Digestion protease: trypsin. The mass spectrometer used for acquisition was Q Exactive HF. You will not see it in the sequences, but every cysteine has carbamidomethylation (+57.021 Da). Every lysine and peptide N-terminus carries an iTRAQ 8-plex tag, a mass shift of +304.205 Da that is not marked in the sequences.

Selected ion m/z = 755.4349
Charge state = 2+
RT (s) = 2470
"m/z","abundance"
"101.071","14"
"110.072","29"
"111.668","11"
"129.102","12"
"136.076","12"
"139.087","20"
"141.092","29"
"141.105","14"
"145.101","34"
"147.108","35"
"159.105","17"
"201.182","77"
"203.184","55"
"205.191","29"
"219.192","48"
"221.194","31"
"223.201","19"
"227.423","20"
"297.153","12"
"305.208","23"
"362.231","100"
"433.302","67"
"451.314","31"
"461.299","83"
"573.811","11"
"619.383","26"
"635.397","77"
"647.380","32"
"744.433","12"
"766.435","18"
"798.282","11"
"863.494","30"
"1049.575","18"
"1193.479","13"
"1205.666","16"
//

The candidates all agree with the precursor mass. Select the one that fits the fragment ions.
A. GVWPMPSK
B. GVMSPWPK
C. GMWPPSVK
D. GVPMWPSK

Answer: A

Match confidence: 99%
Matched peaks: b1 (362.23), b2 (461.30), y3 (635.40), a2 (433.30), b3 (647.38), y1 (451.31), y5 (863.49), a3 (619.38), intact tag (305.21), y4 (766.44), y6 (1049.58), b4 (744.43)